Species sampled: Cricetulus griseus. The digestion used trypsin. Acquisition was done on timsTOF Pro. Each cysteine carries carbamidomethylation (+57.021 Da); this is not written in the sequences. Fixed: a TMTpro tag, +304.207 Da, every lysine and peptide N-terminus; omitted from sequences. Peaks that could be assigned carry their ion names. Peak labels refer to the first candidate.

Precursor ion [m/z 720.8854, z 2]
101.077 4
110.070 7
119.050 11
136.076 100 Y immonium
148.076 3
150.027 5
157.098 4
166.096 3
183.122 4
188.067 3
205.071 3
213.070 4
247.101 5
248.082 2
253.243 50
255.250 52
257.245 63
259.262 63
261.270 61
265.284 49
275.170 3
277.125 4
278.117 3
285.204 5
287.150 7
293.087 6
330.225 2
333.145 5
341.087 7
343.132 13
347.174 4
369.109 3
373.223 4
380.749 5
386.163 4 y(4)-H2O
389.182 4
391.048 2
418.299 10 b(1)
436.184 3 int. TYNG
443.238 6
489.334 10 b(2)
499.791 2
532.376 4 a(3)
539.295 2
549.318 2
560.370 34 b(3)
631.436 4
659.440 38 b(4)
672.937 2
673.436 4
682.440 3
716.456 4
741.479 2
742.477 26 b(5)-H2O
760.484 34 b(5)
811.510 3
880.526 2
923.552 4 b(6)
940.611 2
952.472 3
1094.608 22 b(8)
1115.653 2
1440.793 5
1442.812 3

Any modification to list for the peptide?
No.

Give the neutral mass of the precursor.
Multiplying (m/z − 1.00728) by 2 gives a neutral mass of 1439.756 Da.

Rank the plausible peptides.
LAAVTYNGVDN, probability 0.99

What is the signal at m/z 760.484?
The peak at m/z 760.484 is assigned to b(5), which represents the first 5 residues (LAAVT), charge 1+.

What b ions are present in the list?
b1, b2, b3, b4, b5, b6 and b8.

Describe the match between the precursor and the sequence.
Calculated m/z 720.8863 implies an error of -1.3 ppm.

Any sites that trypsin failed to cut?
Missed cleavages: none.